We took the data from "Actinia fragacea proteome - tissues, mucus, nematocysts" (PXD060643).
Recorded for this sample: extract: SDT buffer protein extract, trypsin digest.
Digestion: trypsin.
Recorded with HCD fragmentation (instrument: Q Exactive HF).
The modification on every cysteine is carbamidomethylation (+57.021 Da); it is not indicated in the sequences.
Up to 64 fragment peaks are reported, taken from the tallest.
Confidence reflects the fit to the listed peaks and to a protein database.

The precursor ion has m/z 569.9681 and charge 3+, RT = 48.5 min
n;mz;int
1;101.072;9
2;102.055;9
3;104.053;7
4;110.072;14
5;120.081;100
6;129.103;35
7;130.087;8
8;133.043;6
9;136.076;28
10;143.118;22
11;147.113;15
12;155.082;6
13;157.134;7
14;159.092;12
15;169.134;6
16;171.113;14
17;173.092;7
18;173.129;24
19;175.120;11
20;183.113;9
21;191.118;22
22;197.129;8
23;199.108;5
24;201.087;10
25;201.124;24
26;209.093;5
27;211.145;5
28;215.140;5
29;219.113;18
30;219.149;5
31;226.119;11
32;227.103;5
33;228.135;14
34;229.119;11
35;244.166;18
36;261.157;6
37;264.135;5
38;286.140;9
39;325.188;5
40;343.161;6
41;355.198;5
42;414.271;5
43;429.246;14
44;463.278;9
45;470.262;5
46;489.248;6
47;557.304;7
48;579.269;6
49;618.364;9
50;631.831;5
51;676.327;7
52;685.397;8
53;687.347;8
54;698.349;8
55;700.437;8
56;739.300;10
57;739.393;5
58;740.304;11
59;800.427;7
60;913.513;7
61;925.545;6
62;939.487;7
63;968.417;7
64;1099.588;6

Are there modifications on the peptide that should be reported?
None.

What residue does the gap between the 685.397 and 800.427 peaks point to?
The separation is 115.030, consistent with aspartate (D) at residue mass 115.027.

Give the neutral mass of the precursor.
From (m/z − 1.00728) × 3 we get 1706.882 Da.

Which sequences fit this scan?
FAVQYWIDKGAPANK
Probability correct: 0.99

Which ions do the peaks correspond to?
101.072 [imm Q]; 120.081 [imm F]; 129.103 [y_1-H2O+]; 130.087 [y_1-NH3+]; 136.076 [imm Y]; 147.113 [y_1+]; 159.092 [imm W]; 191.118 [a_2+]; 219.113 [b_2+]; 226.119 [int(GAP)]; 261.157 [y_2+]; 429.246 [y_4+]; 557.304 [y_6+]; 631.831 [y_11++]; 685.397 [y_7+]; 687.347 [y_12-NH3++]; 800.427 [y_8+]; 913.513 [y_9+]; 1099.588 [y_10+]